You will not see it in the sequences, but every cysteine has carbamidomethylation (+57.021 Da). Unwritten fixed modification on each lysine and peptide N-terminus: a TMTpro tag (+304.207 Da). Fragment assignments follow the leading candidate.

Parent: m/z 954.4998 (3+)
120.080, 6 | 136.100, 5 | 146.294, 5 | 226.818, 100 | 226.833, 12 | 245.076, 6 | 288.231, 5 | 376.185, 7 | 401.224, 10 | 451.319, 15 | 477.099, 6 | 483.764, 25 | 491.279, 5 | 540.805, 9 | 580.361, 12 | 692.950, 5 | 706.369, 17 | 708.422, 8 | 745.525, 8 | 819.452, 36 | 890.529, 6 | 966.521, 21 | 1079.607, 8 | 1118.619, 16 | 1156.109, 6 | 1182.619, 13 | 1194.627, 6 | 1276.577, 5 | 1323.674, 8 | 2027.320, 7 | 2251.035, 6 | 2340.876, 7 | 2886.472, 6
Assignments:
451.319 y1 +K
580.361 y2 +E
708.422 y3 +Q
1182.619 y7
491.279 b2 +AD
706.369 b5 +GGT
819.452 b6 +L
966.521 b7 +F
1079.607 b8 +L
1194.627 b9 +D
1323.674 b10 +E
890.529 y5-CH4SO
1118.619 y7-CH4SO
376.185 internal FLD
120.080 imm(F)
Candidates, best first:
#1 ADGGTLFLDELATAPMM(ox)VQEK | about even
#2 ADGGTLFLDELATAPM(ox)MVQEK | about even
Same sequence; the site is what is uncertain.
Precursor neutral mass: 2860.478 Da

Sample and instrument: The protease used was trypsin. The peptides were measured on Orbitrap Fusion Lumos.